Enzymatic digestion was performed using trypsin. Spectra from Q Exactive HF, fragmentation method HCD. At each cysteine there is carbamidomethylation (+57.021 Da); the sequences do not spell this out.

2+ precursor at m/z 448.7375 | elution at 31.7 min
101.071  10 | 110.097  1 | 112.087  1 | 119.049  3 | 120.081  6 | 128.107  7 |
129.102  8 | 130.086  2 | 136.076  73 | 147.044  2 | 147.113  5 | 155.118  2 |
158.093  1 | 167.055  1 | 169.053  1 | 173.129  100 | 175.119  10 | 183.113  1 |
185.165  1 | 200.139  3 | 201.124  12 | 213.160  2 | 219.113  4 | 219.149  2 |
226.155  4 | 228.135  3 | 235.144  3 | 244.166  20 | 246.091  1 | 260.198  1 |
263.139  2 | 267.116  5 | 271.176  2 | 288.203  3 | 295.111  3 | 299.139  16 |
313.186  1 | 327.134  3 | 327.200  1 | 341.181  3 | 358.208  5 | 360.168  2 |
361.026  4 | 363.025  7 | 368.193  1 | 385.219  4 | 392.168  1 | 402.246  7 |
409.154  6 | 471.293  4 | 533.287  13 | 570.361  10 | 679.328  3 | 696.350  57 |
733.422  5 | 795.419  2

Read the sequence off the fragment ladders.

Neutral precursor mass: 895.460 Da, from m/z 448.7375 at charge 2+.

y series read C-terminus first; origin at water plus a proton (19.018):
y1 175.119: +156.101 = R
y2 288.203: +113.084 = L/I
y3 402.246: +114.043 = N
y4 533.287: +131.041 = M
y5 696.350: +163.063 = Y
y6 795.419: +99.069 = V
Remaining mass between the last y ion and MH+: 101.05 = T

For the matched peptide, TVYMNIR, the calculated mass is 895.459 Da. Note that the steps do not separate L from I.

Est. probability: 99%
Peak assignments:
- y1, 175.119
- y2, 288.203
- y3, 402.246
- y4, 533.287
- y5, 696.350
- y6, 795.419
- b2, 201.124
- y1-NH3, 158.093
- y2-NH3, 271.176
- y3-NH3, 385.219
- y5-NH3, 679.328
- b2-H2O, 183.113
- a2, 173.129
- int. NI-CO, 200.139
- int. NI, 228.135
- int. VY-CO, 235.144
- int. MN, 246.091
- int. VY, 263.139
- int. YM-CO, 267.116
- int. YM, 295.111
- int. YMN, 409.154
- Imm-R-NH3, 112.087
- Imm-Y, 136.076
Probable second peptide in the scan: YYVLNPK, 2+, precursor 448.75. Ions: y1 147.113, y2 244.166, b2 327.134, y3 358.208, y4 471.293, y5 570.361, y6 733.422